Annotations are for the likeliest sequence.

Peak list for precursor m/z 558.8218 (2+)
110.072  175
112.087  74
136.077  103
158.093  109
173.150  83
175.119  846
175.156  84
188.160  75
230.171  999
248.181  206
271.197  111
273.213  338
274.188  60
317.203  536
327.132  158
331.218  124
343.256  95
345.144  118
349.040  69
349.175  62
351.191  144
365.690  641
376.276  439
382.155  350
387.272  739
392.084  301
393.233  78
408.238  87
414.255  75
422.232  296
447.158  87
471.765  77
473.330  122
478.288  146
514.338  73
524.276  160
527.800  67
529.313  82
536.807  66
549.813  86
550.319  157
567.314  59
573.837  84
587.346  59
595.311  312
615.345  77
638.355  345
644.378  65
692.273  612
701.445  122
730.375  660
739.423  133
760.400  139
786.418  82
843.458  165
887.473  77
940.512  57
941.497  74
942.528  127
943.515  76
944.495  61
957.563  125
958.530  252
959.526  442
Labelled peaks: 110.072 -> immonium H | 112.087 -> immonium R-NH3 | 158.093 -> y1-NH3 | 175.119 -> y1 | 230.171 -> intact tag | 274.188 -> y2 | 331.218 -> b1 | 365.690 -> b4++ | 387.272 -> y3 | 422.232 -> b5++ | 471.765 -> b6++ | 478.288 -> b2 | 549.813 -> p-H2O++ | 587.346 -> a3 | 615.345 -> b3 | 730.375 -> b4 | 843.458 -> b5 | 942.528 -> b6
Matches:
1) [TMT6plex]-TFHDLVR (confidence 0.99)
Chemical formula: C48[13C]4H82N13[15N]O13; Calculated mass: 1115.6290 Da; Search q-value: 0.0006; Protein: Ras-related protein M-Ras (Mras, O08989); Protein's organism: Mus musculus

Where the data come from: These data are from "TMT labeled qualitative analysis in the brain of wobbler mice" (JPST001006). Source organism: Mus musculus. Sample details: material: brain; tmt mix: wobbler and wild type; fraction: 12. Enzyme: trypsin. Data were collected on Q Exactive.